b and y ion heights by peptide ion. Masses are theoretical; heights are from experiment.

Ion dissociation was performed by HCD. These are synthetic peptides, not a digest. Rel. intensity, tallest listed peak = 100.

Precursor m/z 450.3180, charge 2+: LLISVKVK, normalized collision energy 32
```text
147.113 / 4 = y(1)
227.175 / 52 = b(2)
246.181 / 6 = y(2)
337.234 / 7 = y(6)++
340.259 / 1 = b(3)
374.276 / 14 = y(3)
393.776 / 4 = y(7)++
473.345 / 11 = y(4)
560.377 / 64 = y(5)
673.461 / 100 = y(6)
786.545 / 18 = y(7)
```

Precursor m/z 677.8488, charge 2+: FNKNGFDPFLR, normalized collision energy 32
```text
175.119 / 11 = y(1)
262.119 / 9 = b(2)
288.203 / 2 = y(2)
390.214 / 3 = b(3)
504.257 / 7 = b(4)
532.324 / 100 = y(4)
547.293 / 17 = y(9)++
561.278 / 2 = b(5)
604.315 / 6 = y(10)++
647.351 / 6 = y(5)
794.420 / 5 = y(6)
823.373 / 5 = b(7)
851.441 / 29 = y(7)
965.484 / 39 = y(8)
1093.579 / 8 = y(9)
1207.622 / 2 = y(10)
```

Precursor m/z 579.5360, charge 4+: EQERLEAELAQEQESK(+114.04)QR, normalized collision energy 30
```text
175.119 / 20 = y(1)
258.108 / 30 = b(2)
303.178 / 38 = y(2)
316.677 / 10 = y(4)++
428.712 / 5 = b(7)++
444.229 / 6 = y(10)+++
445.228 / 6 = y(6)++
493.233 / 20 = b(8)++
509.749 / 13 = y(7)++
545.315 / 33 = y(3)
549.775 / 16 = b(9)++
573.779 / 24 = y(8)++
585.293 / 14 = b(10)++
609.297 / 65 = y(9)++
632.347 / 99 = y(4)
656.336 / 6 = b(5)
665.839 / 42 = y(10)++
686.679 / 8 = y(16)+++
713.844 / 6 = b(12)++
729.365 / 10 = y(17)+++
730.360 / 16 = y(11)++
761.390 / 100 = y(5)
765.879 / 12 = y(12)++
785.379 / 11 = b(6)
856.416 / 18 = b(7)
889.449 / 66 = y(6)
985.458 / 44 = b(8)
1018.491 / 62 = y(7)
1098.543 / 9 = b(9)
1146.550 / 12 = y(8)
1169.580 / 12 = b(10)
1217.587 / 8 = y(9)
```

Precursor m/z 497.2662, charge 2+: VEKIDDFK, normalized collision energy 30
```text
147.113 / 62 = y(1)
229.118 / 43 = b(2)
294.181 / 75 = y(2)
357.213 / 9 = b(3)
383.211 / 30 = y(6)++
409.208 / 19 = y(3)
447.732 / 15 = y(7)++
470.297 / 14 = b(4)
524.235 / 30 = y(4)
585.324 / 9 = b(5)
637.319 / 71 = y(5)
700.351 / 25 = b(6)
765.414 / 100 = y(6)
894.457 / 45 = y(7)
```

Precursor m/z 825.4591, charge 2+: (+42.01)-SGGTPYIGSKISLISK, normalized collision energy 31
```text
147.113 / 18 = y(1)
187.071 / 5 = b(2)
234.145 / 45 = y(2)
244.093 / 53 = b(3)
345.140 / 45 = b(4)
347.229 / 11 = y(3)
442.193 / 10 = b(5)
460.313 / 5 = y(4)
466.792 / 2 = y(9)++
523.334 / 9 = y(10)++
547.345 / 17 = y(5)
604.866 / 10 = y(11)++
605.257 / 11 = b(6)
653.392 / 100 = y(12)++
660.429 / 11 = y(6)
703.916 / 6 = y(13)++
718.341 / 5 = b(7)
732.427 / 2 = y(14)++
760.938 / 3 = y(15)++
788.524 / 6 = y(7)
875.556 / 8 = y(8)
932.578 / 59 = y(9)
1045.662 / 29 = y(10)
1103.573 / 4 = b(11)
1208.725 / 10 = y(11)
1303.689 / 4 = b(13)
1305.778 / 56 = y(12)
```

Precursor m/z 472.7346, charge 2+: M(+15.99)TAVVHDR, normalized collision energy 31
```text
175.119 / 45 = y(1)
249.090 / 56 = b(2)
263.640 / 10 = y(4)++
290.146 / 12 = y(2)
313.174 / 10 = y(5)++
320.127 / 20 = b(3)
348.693 / 8 = y(6)++
399.217 / 6 = y(7)++
419.196 / 9 = b(4)
427.205 / 63 = y(3)
526.273 / 100 = y(4)
625.342 / 77 = y(5)
696.379 / 88 = y(6)
797.426 / 28 = y(7)
```

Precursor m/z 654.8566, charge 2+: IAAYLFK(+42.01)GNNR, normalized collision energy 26
```text
175.119 / 3 = y(1)
185.128 / 38 = b(2)
256.166 / 38 = b(3)
289.162 / 3 = y(2)
389.204 / 6 = y(6)++
403.205 / 4 = y(3)
419.229 / 33 = b(4)
445.746 / 11 = y(7)++
460.226 / 52 = y(4)
527.277 / 13 = y(8)++
532.313 / 9 = b(5)
562.796 / 11 = y(9)++
598.315 / 3 = y(10)++
630.332 / 44 = y(5)
679.381 / 4 = b(6)
777.400 / 100 = y(6)
849.487 / 4 = b(7)
890.484 / 65 = y(7)
1053.548 / 32 = y(8)
1124.585 / 33 = y(9)
1195.622 / 11 = y(10)
```